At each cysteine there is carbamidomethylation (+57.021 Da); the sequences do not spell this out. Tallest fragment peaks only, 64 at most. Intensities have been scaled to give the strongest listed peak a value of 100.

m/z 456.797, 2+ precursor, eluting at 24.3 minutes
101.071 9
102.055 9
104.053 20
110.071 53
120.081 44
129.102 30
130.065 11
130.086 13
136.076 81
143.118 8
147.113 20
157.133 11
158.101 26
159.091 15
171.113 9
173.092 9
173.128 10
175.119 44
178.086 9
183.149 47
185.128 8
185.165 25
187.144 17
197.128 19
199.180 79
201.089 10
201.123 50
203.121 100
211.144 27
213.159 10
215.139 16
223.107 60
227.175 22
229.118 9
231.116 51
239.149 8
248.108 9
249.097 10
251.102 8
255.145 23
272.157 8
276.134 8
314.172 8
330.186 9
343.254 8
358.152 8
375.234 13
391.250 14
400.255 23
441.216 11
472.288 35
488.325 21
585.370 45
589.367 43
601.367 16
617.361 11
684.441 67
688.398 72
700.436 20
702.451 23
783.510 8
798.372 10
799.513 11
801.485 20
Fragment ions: 175.12 [y1 +R], 375.23 [y3 +IS], 472.29 [y4 +P], 585.37 [y5 +L], 400.26 [y7^2 +TI], 215.14 [b2 +LT], 391.25 [y7-18^2], 197.13 [b2-18], 187.14 [a2]
Proposed peptide: LTILPISR - confident, 99%
Formula: C42H77N11O11
Theoretical neutral mass: 911.5804 Da
Explained intensity: 15%
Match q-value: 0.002
From protein: Isoform 2 of IQ motif and SEC7 domain-containing protein 3 (IQSEC3, Q9UPP2-2)
Protein's organism: Homo sapiens
Neutral mass: 911.579 Da

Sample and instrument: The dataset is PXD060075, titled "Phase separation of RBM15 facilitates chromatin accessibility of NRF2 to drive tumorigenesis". Sample source (organism): Homo sapiens. Recorded for this sample: extract: immunoprecipitate, in-gel digest. Digestion of the proteins employed trypsin. MS2 spectra: HCD, acquired on Q Exactive.